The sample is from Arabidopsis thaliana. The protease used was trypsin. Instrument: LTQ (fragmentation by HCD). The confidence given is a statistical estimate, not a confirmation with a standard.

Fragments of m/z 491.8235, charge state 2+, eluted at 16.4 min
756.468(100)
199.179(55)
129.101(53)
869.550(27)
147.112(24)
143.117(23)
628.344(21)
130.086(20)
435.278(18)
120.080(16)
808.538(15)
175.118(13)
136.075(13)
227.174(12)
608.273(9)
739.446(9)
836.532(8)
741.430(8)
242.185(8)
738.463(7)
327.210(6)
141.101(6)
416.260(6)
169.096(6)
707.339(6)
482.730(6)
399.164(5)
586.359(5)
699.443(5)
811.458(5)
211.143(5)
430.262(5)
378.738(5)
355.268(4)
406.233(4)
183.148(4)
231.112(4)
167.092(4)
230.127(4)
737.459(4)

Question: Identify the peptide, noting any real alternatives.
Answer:
1) LLGLRPSVK (confident)

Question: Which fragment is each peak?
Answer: y1-H2O at 129.101, y1-NH3 at 130.086, y1 at 147.112, a2 at 199.179, b2 at 227.174, int GLR at 327.210, y7++ at 378.738, y4 at 430.262, y8++ at 435.278, y5 at 586.359, y6 at 699.443, b7 at 737.459, y7-H2O at 738.463, y7-NH3 at 739.446, y7 at 756.468, a8 at 808.538, b8 at 836.532, y8 at 869.550

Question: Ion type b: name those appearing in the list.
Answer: b2, b7 and b8.

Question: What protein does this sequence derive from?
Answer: Chalcone synthase (CHS, P13114), residues 152 to 160 (shared; other genes: 2).

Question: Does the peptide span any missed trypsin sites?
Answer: Missed sites: 0.